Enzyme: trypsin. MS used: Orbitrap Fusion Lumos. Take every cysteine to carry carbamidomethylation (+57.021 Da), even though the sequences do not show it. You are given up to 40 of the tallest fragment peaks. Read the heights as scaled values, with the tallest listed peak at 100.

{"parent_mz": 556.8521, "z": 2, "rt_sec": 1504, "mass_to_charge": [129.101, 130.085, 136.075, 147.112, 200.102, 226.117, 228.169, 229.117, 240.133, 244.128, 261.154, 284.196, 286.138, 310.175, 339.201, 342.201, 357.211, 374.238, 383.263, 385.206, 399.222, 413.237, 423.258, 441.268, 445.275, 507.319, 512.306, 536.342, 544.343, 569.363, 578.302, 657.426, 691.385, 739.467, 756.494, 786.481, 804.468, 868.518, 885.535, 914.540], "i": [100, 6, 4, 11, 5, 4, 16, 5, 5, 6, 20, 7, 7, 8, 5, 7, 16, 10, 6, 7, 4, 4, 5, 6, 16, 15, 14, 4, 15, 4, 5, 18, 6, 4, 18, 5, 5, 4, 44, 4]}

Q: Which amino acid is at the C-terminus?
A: Lysine, K.

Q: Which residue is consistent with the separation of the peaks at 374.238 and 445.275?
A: The spacing of 71.037 matches alanine (A), whose residue mass is 71.037.

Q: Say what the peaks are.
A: y1 +K (147.11), y2 +N (261.15), y3 +I (374.24), y4 +A (445.28), y5 +V (544.34), y6 +I (657.43), y7 +V (756.49), y8 +E (885.54), y9++ +K (507.32), b2 +VK (228.17), b3 +E (357.21), b5 +VI (569.36), b7 +VA (739.47), y1-H2O (129.10), y1-NH3 (130.09), y2-NH3 (244.13), b3-H2O (339.20), internal EV (229.12), internal IVA (284.20), internal EVI (342.20), internal VIVA (383.26), internal EVIV (441.27)

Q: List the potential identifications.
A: VKEVIVAINK
P(correct): 99%
Other contenders: none

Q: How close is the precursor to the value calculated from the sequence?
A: The error is -6.1 ppm, given a calculated m/z of 556.8555.

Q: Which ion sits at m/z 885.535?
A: At m/z 885.535 the ion is y8, which denotes the last 8 residues (EVIVAINK), charge 1+.